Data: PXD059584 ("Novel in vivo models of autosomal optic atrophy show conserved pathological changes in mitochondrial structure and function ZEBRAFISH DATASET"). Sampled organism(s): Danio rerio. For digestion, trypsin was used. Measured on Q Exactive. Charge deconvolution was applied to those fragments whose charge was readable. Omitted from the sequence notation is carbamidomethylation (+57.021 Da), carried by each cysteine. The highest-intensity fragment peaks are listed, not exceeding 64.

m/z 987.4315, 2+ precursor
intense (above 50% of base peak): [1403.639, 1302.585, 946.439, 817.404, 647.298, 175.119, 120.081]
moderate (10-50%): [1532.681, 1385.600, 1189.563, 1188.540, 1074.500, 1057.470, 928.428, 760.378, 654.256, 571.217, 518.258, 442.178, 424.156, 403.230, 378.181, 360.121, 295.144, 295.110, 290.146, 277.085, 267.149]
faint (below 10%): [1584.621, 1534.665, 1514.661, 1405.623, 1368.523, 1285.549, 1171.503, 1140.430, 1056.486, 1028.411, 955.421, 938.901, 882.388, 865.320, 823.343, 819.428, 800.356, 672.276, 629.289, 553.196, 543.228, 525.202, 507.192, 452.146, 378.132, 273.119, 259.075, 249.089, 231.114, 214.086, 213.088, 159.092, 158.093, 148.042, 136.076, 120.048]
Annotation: y1 +R 175.119, y2 +D 290.146, y3 +L 403.230, y4 +D 518.258, y5 +E 647.298, y6 +I 760.378, y7 +G 817.404, y8 +E 946.439, y9 +Q 1074.500, y10 +N 1188.540, y11 +N 1302.585, y12 +T 1403.639, y13 +E 1532.681, b2 +FF 295.144, b3 +M[Oxidation] 442.178, b4 +E 571.217, b5 +T 672.276, b8 +NNQ 1028.411, y1-17 158.093, y2-17 273.119, y5-18 629.289, y8-18 928.428, y9-18 1056.486, y9-17 1057.470, y10-17 1171.503, y11-17 1285.549, y13-18 1514.661, b3-64 378.181, b5-18 654.256, b9-17 1140.430, a2 267.149, a4 543.228, internal M[Oxidation]E-28 249.089, internal M[Oxidation]E-18 259.075, internal M[Oxidation]E 277.085, internal FM[Oxidation] 295.110, internal M[Oxidation]ET-18 360.121, internal M[Oxidation]ET 378.132, internal FM[Oxidation]E 424.156, internal FM[Oxidation]ET 525.202, immonium F 120.081
Suggested sequence: FFM[Oxidation]ETNNQEGIEDLDR
Est. probability: 0.99
Alternatives: none in contention
Modified residues: oxidation on M3; Theoretical neutral mass: 1972.8473 Da; Precursor mass error: +0.6 ppm; Matched intensity: 89%; Backbone bonds with an ion: 14 of 15; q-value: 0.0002; Protein: Actinodin2 (and2, A9JRX1); Location: 67-82; Organism: Danio rerio; Measured neutral mass: 1972.848 Da; Order not fixed by the main ion series: none